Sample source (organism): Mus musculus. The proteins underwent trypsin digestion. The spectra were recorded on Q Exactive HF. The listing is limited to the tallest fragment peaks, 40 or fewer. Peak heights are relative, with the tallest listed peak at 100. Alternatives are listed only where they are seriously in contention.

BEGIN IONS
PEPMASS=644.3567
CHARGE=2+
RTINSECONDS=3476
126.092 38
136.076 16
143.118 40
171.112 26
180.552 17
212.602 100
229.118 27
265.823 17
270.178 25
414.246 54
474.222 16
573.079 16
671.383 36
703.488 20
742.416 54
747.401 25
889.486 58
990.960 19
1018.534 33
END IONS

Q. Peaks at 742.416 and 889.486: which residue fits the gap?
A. It works out to 147.070, which fits phenylalanine (F) (residue mass 147.068).

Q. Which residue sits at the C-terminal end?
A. It is arginine (R).

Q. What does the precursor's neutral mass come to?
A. The neutral mass is 1286.699 Da, from (m/z − 1.00728) × 2.

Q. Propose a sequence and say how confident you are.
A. GIVEFASK[Acetyl]PAAR (very strong, 99%)

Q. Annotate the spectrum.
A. 126.092 imm K(ac)-NH3; 143.118 a2; 171.112 b2; 229.118 internal VE; 270.178 b3; 414.246 y4; 671.383 y6; 742.416 y7; 889.486 y8; 1018.534 y9

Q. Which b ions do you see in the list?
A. b2 and b3.

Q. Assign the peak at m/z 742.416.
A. m/z 742.416 is assigned as y7, that is, the last 7 residues (ASKPAAR), charge 1+.

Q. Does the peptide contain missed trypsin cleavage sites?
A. No site was missed.

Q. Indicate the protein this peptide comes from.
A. Splicing factor, proline- and glutamine-rich (Sfpq, Q8VIJ6), residues 406 to 417.